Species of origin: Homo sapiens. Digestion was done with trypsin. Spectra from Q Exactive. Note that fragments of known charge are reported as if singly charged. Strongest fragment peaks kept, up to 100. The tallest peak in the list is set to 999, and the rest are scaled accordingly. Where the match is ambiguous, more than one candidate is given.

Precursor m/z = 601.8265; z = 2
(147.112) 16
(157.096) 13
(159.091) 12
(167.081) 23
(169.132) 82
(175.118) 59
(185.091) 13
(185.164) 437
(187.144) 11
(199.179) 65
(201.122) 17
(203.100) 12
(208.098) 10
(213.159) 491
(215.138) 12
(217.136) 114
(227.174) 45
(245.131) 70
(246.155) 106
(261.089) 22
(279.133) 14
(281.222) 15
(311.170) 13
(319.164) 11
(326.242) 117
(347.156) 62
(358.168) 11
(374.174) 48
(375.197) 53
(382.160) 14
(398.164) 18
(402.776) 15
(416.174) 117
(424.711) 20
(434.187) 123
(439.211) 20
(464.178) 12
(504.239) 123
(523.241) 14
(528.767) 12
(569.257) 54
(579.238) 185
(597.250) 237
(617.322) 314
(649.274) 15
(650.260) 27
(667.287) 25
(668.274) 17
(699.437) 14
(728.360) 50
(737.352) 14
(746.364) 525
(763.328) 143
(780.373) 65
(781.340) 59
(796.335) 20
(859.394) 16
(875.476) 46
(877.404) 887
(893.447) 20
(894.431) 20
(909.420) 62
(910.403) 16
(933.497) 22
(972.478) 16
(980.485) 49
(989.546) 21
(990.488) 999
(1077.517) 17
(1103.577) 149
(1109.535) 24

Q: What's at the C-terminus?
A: That is arginine (R).

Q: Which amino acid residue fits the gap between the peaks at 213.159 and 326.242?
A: For a gap of 113.083, the match is leucine or isoleucine (L/I), with residue mass 113.084.

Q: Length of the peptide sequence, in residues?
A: 10 amino acid residues.

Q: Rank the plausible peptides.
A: VLLMELEEAR
Chance of being right: 0.99

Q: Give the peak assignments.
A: 175.118 (y1), 185.164 (a2), 199.179 (internal LL-CO), 213.159 (b2), 217.136 (internal LM-CO), 227.174 (internal LL), 245.131 (internal LM), 246.155 (y2), 261.089 (internal ME), 326.242 (b3), 358.168 (y3-NH3), 374.174 (internal LME), 375.197 (y3), 504.239 (y4), 617.322 (y5), 728.360 (y6-H2O), 746.364 (y6), 859.394 (y7-H2O), 877.404 (y7), 972.478 (y8-H2O), 990.488 (y8), 1103.577 (y9)